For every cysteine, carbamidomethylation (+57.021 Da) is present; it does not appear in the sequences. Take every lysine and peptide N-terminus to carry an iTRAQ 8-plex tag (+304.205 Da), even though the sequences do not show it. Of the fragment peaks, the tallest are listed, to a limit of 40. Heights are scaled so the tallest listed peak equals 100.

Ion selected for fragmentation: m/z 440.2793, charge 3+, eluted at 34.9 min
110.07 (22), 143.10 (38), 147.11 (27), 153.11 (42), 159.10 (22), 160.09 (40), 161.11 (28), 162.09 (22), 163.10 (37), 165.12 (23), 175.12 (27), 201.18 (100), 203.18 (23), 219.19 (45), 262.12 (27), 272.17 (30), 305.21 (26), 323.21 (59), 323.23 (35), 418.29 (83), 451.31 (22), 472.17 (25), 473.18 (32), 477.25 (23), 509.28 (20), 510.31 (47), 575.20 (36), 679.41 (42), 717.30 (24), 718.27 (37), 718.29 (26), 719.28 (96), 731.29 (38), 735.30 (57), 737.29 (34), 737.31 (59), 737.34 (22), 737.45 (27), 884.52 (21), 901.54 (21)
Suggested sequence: LFNIVRPR - high
PTMs: only the fixed ones | Chemical formula: C54[13C]7H103N18[15N]O13 | Mass error: -2.1 ppm | Intensity explained: 20% | Cleavages seen: 4 of 7 | Taxon: Mus musculus | Residues the ladder does not order: F2-N3, I4-R6
Explained peaks:
110.07 22 unassigned
143.10 38 unassigned
147.11 27 unassigned
153.11 42 unassigned
159.10 22 unassigned
160.09 40 unassigned
161.11 28 unassigned
162.09 22 unassigned
163.10 37 unassigned
165.12 23 unassigned
175.12 27 y1
201.18 100 unassigned
203.18 23 unassigned
219.19 45 unassigned
262.12 27 unassigned
272.17 30 y2
305.21 26 unassigned
323.21 59 unassigned
323.23 35 unassigned
418.29 83 b1
451.31 22 unassigned
472.17 25 unassigned
473.18 32 unassigned
477.25 23 unassigned
509.28 20 unassigned
510.31 47 y4-NH3
575.20 36 unassigned
679.41 42 b3
717.30 24 unassigned
718.27 37 unassigned
718.29 26 unassigned
719.28 96 unassigned
731.29 38 unassigned
735.30 57 unassigned
737.29 34 unassigned
737.31 59 unassigned
737.34 22 unassigned
737.45 27 y6-NH3
884.52 21 y7-NH3
901.54 21 y7

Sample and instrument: Derived from Mus musculus. An isogenic pair of normal and Ras-transformed NIH-3T3 mouse fibroblasts was used to test how three chemically different Hsp90 inhibitors (geldanamycin, PU-H71, pochoxime A) change the proteome, and whether transformed cells are more sensitive. Cells were treated at IC25 doses or with DMSO for 24 h, and the eight conditions were multiplexed with iTRAQ 8-plex in three biological experiments, each fractionated before LC-MS/MS. Conditions of this sample: material: cultured fibroblast cells; time: 24 h treatment; medium: DMEM with 10% fetal bovine serum; mixed in run: normal NIH-3T3 and Ras-transformed NIH-3T3 cells treated with vehicle (DMSO), geldanamycin, PU-H71 or pochoxime A. Protease for the digest: trypsin. Spectra were acquired on TripleTOF 5600.